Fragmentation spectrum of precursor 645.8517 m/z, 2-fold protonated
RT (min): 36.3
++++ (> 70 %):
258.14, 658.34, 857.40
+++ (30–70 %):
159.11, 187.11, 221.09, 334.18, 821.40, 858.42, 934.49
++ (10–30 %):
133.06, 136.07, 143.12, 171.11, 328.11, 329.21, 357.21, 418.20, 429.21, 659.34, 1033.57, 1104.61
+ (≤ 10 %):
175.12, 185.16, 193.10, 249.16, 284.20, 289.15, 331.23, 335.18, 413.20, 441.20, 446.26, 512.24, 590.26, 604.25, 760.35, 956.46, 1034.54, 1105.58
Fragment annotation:
b(3) 258.14
y(6) 658.34
a(2) 159.11
b(2) 187.11
y(7) 821.40
y(8) 934.49
b(4) 357.21
y(10) 1104.61
int VA-CO 143.12
int VA 171.11
y(9) 1033.57
int PDD 328.11
imm. Y 136.07
int PDDI 441.20
int PDDIA 512.24
int AVL 284.20
y(3) 331.23
y(4) 446.26
Proposed peptide: SVAVLYPDDIAK
Confidence: 0.99
Alternatives: none
Elemental formula: C59H95N13O19
Calculated mass: 1289.6867 Da
Matched intensity: 58%
Bonds covered: 7 of 11

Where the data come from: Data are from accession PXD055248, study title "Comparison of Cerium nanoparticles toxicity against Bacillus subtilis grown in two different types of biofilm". The sample was sourced from Bacillus subtilis. Recorded for this sample: strain: NCIB3610. Proteolysis was carried out with trypsin. MS/MS acquired on Q Exactive.